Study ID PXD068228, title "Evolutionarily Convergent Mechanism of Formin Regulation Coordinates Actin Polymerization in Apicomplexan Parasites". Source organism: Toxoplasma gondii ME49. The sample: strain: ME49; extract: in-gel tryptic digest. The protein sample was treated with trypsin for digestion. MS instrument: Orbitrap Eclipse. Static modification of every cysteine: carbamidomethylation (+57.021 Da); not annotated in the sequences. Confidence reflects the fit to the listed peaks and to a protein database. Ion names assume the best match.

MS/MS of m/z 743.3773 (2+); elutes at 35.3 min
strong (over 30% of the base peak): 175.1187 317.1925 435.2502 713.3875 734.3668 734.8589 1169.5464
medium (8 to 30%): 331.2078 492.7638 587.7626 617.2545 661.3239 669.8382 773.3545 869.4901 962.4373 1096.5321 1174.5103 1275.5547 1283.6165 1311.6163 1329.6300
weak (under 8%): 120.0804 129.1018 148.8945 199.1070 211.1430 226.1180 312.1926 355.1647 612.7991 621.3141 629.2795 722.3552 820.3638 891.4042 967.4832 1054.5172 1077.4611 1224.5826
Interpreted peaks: immonium F = 120.08; y1 = 175.12; internal-PL = 211.14; internal-PQ = 226.12; y3 = 317.19; y8²⁺ = 435.25; y9²⁺ = 492.76; y11-NH3²⁺ = 612.80; b5 = 617.25; y11²⁺ = 621.31; y12-NH3²⁺ = 661.32; y12²⁺ = 669.84; y7 = 713.39; precursor-H2O²⁺ = 734.37; precursor-NH3²⁺ = 734.86; b6 = 773.35; y8 = 869.49; y9-NH3 = 967.48; b9 = 1054.52; y10-NH3 = 1096.53; b10 = 1169.55; y11-NH3 = 1224.58; b12 = 1311.62
Peptide: FPQEDRPLADAAR
Confidence in the match: confident, 99%
Molecular formula: C64H100N20O21; Theoretical neutral mass: 1484.7372 Da; Observed mass: 1484.740 Da; Residues the ladder does not order: Q3-E4, P7-A9